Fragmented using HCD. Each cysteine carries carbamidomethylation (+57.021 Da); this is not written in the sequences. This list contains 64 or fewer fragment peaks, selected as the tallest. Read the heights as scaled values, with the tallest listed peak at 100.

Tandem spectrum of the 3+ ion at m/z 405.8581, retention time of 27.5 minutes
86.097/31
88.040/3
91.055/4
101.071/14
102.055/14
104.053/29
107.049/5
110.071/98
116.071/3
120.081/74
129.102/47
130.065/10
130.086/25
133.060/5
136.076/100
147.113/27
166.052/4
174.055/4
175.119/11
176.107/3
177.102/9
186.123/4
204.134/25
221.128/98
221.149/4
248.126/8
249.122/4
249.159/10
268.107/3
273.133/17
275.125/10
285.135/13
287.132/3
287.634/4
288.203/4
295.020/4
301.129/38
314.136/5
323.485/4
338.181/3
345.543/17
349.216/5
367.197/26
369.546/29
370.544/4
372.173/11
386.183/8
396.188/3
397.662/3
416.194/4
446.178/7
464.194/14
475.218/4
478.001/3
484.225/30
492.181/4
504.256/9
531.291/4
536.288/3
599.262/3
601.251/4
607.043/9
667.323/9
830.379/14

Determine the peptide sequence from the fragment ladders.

The 3+ precursor ion, m/z 405.8581, has neutral mass 1214.552 Da.

y series, reading in from the C-terminus, initial value water plus a proton (19.018):
y1 147.113: +128.095 = K
y2 204.134: +57.021 = G
y3 367.197: +163.063 = Y
y4 504.256: +137.059 = H
y5 667.323: +163.067 = Y
y6 830.379: +163.056 = Y
What remains between the final y ion and the whole peptide (MH+)? 385.18 = an unassigned stretch

Series: b; read from: N-terminus; start: a proton (1.007):
b2 249.122: +248.115 = a gap consistent with F + T
b3 386.183: +137.061 = H

Result: [248.115]HYYHYGK, incomplete where a mass is shown.

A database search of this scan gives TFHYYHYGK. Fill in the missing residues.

Gap 248.115 -> TF (248.116)
Its calculated mass is 1214.551 Da, and the precursor gives 1214.552.

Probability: 0.99
Peak labels: {"y1 +K": 147.113, "y2 +G": 204.134, "y3 +Y": 367.197, "y4 +H": 504.256, "y5 +Y": 667.323, "y6 +Y": 830.379, "y7 2+ +H": 484.225, "y8 3+ +F": 372.173, "b2 +TF": 249.122, "b3 +H": 386.183, "b4 2+ +Y": 275.125, "y1-H2O": 129.102, "y1-NH3": 130.086, "y2-H2O": 186.123, "a2": 221.128, "internal HY-CO": 273.133, "internal FH": 285.135, "internal HY": 301.129, "internal HYY": 464.194, "internal HYYH": 601.251, "imm(H)": 110.071, "imm(F)": 120.081, "imm(Y)": 136.076}